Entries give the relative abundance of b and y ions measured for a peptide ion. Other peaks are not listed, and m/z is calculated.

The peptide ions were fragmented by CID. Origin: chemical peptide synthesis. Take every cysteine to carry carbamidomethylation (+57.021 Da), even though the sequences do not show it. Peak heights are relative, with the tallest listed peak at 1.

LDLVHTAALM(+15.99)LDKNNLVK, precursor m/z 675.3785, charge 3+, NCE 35
229.118/0.049 b2
237.158/0.011 y4^2
246.181/0.013 y2
289.668/0.001 b5^2
294.179/0.002 y5^2
340.192/0.005 b6^2
342.202/0.147 b3
358.227/0.049 y6^2
359.265/0.015 y3
411.229/0.003 b8^2
415.740/0.018 y7^2
441.271/0.045 b4
467.771/0.011 b9^2
472.282/0.024 y8^2
473.308/0.013 y4
541.289/0.026 b10^2
545.800/0.028 y9^2
578.330/0.158 b5
587.351/0.060 y5
597.831/0.019 b11^2
602.342/0.051 y10^2
637.860/0.232 y11^2
679.377/0.007 b6
715.446/0.064 y6
719.392/0.036 b13^2
723.903/0.335 y13^2
750.414/0.021 b7
776.414/0.045 b14^2
792.432/1.000 y14^2
821.452/0.051 b8
830.473/0.066 y7
833.435/0.115 b15^2
841.967/0.314 y15^2
889.977/0.138 b16^2
898.509/0.223 y16^2
934.536/0.048 b9
939.511/0.110 b17^2
943.557/0.065 y8
956.022/0.093 y17^2
1081.571/0.034 b10
1090.593/0.012 y9
1194.655/0.012 b11
1203.677/0.008 y10
1274.714/0.006 y11
1309.682/0.020 b12
1345.751/0.008 y12
1437.777/0.003 b13
1446.798/0.003 y13

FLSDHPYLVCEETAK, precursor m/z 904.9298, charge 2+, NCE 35
261.160/0.004 b2
319.198/0.018 y3
348.192/0.003 b3
418.695/0.002 y7^2
430.701/0.009 b7^2
448.240/0.024 y4
463.219/0.015 b4
475.237/0.001 y8^2
487.243/0.020 b8^2
577.283/0.013 y5
600.278/0.241 b5
605.295/0.027 y10^2
673.824/0.103 y11^2
681.313/0.006 b11^2
697.330/0.018 b6
731.338/0.026 y12^2
737.313/0.124 y6
745.835/0.006 b12^2
774.854/0.156 y13^2
796.359/0.008 b13^2
831.396/0.033 y14^2
831.877/0.033 b14^2
836.382/0.119 y7
860.394/0.049 b7
949.466/0.086 y8
973.478/0.079 b8
1072.546/0.154 b9
1112.529/0.097 y9
1209.582/1.000 y10
1232.577/0.038 b10
1346.641/0.065 y11
1361.620/0.059 b11
1461.668/0.017 y12
1490.662/0.074 b12
1548.700/0.036 y13
1591.710/0.041 b13
1661.784/0.001 y14
1662.747/0.060 b14

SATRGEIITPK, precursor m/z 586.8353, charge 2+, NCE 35
237.127/0.001 b5^2
244.166/0.430 y2
260.124/0.003 b3
286.194/0.002 y5^2
345.213/0.163 y3
350.716/0.001 y6^2
358.190/0.004 b7^2
379.226/0.003 y7^2
414.732/0.006 b8^2
416.225/0.058 b4
457.277/0.033 y8^2
458.297/0.056 y4
465.256/0.097 b9^2
473.247/0.042 b5
513.783/0.036 b10^2
543.319/0.025 y10^2
571.381/0.086 y5
602.289/0.108 b6
700.424/0.039 y6
715.373/0.136 b7
757.445/0.039 y7
828.457/0.355 b8
913.547/0.019 y8
929.505/1.000 b9
1014.594/0.005 y9
1026.558/0.014 b10

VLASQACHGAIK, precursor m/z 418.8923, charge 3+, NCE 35
147.113/0.001 y1
166.121/0.001 y3^2
213.160/0.107 b2
260.197/0.001 y2
263.161/0.001 y5^2
284.197/0.010 b3
331.234/0.001 y3
343.176/0.004 y6^2
371.229/0.002 b4
378.695/0.002 y7^2
442.724/0.005 y8^2
462.721/0.001 b9^2
486.240/0.073 y9^2
499.287/0.002 b5
521.759/1.000 y10^2
525.314/0.002 y5
554.782/0.002 b11^2
570.325/0.001 b6
578.301/0.125 y11^2
685.345/0.001 y6
756.382/0.002 y7
971.473/0.001 y9
995.473/0.001 b10

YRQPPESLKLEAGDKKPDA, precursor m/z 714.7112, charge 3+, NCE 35
205.082/0.003 y2
224.619/0.003 b3^2
273.145/0.002 b4^2
302.135/0.190 y3
320.172/0.055 b2
337.179/0.007 y6^2
365.690/0.007 y7^2
386.193/0.004 b6^2
401.209/0.019 y8^2
430.230/0.086 y4
448.230/0.081 b3
465.730/0.014 y9^2
486.251/0.031 b8^2
522.272/0.035 y10^2
545.283/0.023 b4
550.298/0.041 b9^2
558.325/0.221 y5
586.320/0.054 y11^2
606.840/0.182 b10^2
642.336/0.039 b5
671.362/0.178 b11^2
673.352/0.118 y6
686.378/0.091 y13^2
706.880/0.046 b12^2
730.373/0.079 y7
735.391/0.020 b13^2
771.378/0.131 b6
792.904/0.330 b14^2
799.425/0.009 y15^2
801.410/0.146 y8
847.952/0.105 y16^2
856.952/0.359 b15^2
858.410/0.131 b7
911.981/0.129 y17^2
920.999/1.000 b16^2
930.453/0.129 y9
969.526/0.058 b17^2
971.495/0.289 b8
1043.537/0.136 y10
1099.589/0.104 b9
1171.632/0.024 y11
1212.674/0.018 b10
1284.716/0.002 y12
1341.716/0.019 b11
1371.748/0.001 y13
1412.753/0.009 b12
1469.775/0.002 b13
1584.802/0.027 b14

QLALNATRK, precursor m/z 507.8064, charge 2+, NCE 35
147.113/0.029 y1
238.153/0.019 y4^2
242.150/0.202 b2
295.174/0.054 y5^2
303.214/0.115 y2
313.187/0.189 b3
351.716/0.106 y6^2
387.235/0.236 y7^2
404.262/0.141 y3
426.271/0.277 b4
434.754/0.582 b8^2
443.777/0.164 y8^2
475.299/1.000 y4
540.314/0.044 b5
589.342/0.534 y5
611.351/0.032 b6
702.426/0.340 y6
712.399/0.053 b7
773.463/0.795 y7
868.500/0.201 b8
886.547/0.145 y8